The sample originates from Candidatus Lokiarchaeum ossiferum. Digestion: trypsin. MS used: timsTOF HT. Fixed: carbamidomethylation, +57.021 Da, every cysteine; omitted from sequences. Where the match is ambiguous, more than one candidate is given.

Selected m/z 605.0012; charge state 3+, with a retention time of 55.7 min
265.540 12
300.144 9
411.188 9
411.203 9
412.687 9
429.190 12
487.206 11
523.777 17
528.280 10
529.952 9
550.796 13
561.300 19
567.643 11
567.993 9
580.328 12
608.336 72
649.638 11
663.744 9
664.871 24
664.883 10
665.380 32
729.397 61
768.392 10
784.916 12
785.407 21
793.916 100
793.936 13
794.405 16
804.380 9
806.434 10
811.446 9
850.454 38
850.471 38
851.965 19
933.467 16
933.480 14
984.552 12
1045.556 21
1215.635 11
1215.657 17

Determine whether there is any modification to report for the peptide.
None.

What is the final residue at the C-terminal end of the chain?
Lysine, i.e. K.

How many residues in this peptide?
Its length is 15 residues.

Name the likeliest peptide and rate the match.
ILEELGIIEEIREEK (prob. 99%)

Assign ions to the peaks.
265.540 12 none
300.144 9 none
411.188 9 none
411.203 9 none
412.687 9 none
429.190 12 none
487.206 11 none
523.777 17 none
528.280 10 int EEIR
529.952 9 none
550.796 13 none
561.300 19 y4
567.643 11 none
567.993 9 none
580.328 12 b5-H2O
608.336 72 y10++
649.638 11 none
663.744 9 none
664.871 24 y11++
664.883 10 none
665.380 32 none
729.397 61 y12++
768.392 10 none
784.916 12 y13-H2O++
785.407 21 y6-H2O
793.916 100 y13++
793.936 13 none
794.405 16 none
804.380 9 none
806.434 10 none
811.446 9 none
850.454 38 y14++
850.471 38 none
851.965 19 none
933.467 16 none
933.480 14 none
984.552 12 none
1045.556 21 y8
1215.635 11 none
1215.657 17 y10

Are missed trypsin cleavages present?
1, namely after R12.